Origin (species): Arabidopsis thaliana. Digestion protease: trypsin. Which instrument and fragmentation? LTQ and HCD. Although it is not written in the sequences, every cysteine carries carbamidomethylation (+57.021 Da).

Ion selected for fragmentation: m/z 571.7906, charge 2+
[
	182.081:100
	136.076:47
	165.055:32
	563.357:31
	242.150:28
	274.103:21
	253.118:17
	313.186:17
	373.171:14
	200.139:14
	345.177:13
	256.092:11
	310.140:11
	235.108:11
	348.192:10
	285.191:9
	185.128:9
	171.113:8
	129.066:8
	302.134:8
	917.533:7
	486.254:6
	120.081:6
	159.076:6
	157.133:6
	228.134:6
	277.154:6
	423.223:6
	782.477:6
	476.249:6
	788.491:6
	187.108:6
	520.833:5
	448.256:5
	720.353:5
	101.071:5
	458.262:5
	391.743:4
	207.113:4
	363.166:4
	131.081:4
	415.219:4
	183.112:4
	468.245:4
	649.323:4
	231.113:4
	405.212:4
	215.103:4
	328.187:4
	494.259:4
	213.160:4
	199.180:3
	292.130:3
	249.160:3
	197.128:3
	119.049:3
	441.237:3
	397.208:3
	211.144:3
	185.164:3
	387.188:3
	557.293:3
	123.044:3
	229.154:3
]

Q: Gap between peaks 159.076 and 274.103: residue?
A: Here the gap is 115.027, a match for aspartate (D) with its residue mass of 115.027.

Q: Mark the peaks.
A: y1 at 182.081, y2 at 253.118, y3 at 310.140, y4 at 423.223, y5 at 494.259, b2 at 159.076, b3 at 274.103, b4 at 373.171, b5 at 486.254, b6 at 649.323, b7 at 720.353, y2-H2O at 235.108, y3-H2O at 292.130, y4-H2O at 405.212, b3-H2O at 256.092, b5-H2O at 468.245, a2 at 131.081, a4 at 345.177, a5 at 458.262, int GA-CO at 101.071, int GA at 129.066, int AL-CO at 157.133, int LG at 171.113, int AL at 185.128, int VL-CO at 185.164, int DV-CO at 187.108, int VL at 213.160, int DV at 215.103, int ALG at 242.150, int LY-CO at 249.160, int LY at 277.154, int SDV at 302.134, int ALGA at 313.186, int DVL at 328.187, int LYA at 348.192, int SDVL at 415.219, Y immonium at 136.076

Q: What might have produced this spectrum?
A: ASDVLYALGAY
Reliability: fairly high
Competing matches: ASDVLYAIGAY (very low)
Leucine and isoleucine cannot be told apart here.

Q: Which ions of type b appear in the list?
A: b2, b3, b4, b5, b6 and b7.

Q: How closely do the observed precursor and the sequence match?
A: The error is +1.0 ppm relative to the theoretical m/z of 571.7900.

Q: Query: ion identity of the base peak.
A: The ion at m/z 182.081 is y1, corresponding to the last residue (Y), charge 1+.